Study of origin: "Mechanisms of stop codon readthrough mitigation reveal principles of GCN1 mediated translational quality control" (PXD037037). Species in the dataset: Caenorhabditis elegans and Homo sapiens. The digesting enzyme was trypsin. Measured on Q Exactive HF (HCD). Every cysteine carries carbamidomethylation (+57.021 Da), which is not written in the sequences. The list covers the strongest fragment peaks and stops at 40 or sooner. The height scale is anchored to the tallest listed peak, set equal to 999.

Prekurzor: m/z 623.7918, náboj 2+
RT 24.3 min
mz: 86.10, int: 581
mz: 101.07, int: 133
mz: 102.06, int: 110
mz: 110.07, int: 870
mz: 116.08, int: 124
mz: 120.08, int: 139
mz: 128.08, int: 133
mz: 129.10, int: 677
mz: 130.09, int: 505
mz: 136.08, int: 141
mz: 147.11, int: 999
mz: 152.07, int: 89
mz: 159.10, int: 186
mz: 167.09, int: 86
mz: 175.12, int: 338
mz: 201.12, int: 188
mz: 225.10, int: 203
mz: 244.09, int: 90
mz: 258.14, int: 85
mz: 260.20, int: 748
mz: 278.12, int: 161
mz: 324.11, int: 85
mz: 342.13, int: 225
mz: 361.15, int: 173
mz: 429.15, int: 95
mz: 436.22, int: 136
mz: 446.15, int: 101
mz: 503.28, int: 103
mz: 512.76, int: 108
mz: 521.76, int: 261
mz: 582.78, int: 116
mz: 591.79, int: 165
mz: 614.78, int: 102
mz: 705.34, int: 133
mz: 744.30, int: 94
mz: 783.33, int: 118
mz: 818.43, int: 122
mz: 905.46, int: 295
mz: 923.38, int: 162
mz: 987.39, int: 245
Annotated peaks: 147.11: y1; 260.20: y2; 503.28: y4; 705.34: y6; 818.43: y7; 905.46: y8; 521.76: y9++; 342.13: b3; 429.15: b4; 744.30: b7; 987.39: b9; 129.10: y1-H2O; 130.09: y1-NH3; 512.76: y9-H2O++; 278.12: b3-CH4SO; 324.11: b3-H2O; 923.38: b9-CH4SO; 591.79: parent-CH4SO++; 614.78: parent-H2O++; 201.12: int(SL); 225.10: int(HS); 244.09: int(DQ); 446.15: int(SDQD); 86.10: imm(L/I); 101.07: imm(Q); 110.07: imm(H)
Proposed peptide: M[Oxidation]GHSLSDQDIK (99%)
Mods: oxidation on M1
Elemental formula: C50H83N15O20S
Cleavages seen: 7 of 10
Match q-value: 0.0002
Protein match: EF-hand domain-containing protein (cal-5, Q18136)
Position in protein: 119-129
Species: Caenorhabditis elegans
Neutral mass: 1245.569 Da